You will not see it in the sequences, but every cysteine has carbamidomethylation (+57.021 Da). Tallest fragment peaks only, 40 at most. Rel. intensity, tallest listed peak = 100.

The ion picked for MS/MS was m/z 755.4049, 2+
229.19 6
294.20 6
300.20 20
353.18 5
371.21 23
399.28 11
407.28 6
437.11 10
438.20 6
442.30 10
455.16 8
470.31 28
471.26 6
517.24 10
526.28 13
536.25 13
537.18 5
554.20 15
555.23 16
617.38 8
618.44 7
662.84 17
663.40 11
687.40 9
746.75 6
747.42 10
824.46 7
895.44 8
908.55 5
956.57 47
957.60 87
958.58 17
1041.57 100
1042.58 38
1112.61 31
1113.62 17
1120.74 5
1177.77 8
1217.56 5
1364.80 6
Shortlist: {"VSFGYPNQPILFK": "90%"}
Mods: none
Mass error: -5.0 ppm
Intensity explained: 21%
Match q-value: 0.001
Protein: ATP-dependent transporter ycf16 (AB1Y20_014080, A0AB34IGX6)
Position in protein: 396-408
Species: Prymnesium parvum
Measured neutral mass: 1508.795 Da
Peak annotations: 294.20: y2; 407.28: y3; 526.28: a5; 536.25: b5-H2O; 537.18: b5-H2O iso1; 554.20: b5; 617.38: y5; 662.84: y11++; 747.42: b7-H2O; 956.57: y8

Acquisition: The origin of the sample is Prymnesium parvum. Conditions of this sample: strain: 12B1; material: lyophilized cell pellet; extract: tryptic peptides (urea/SDS lysate). Digestion was done with trypsin. Recorded with CID fragmentation (instrument: Orbitrap Fusion). Fragment masses are of low resolution, good to about 0.5 m/z.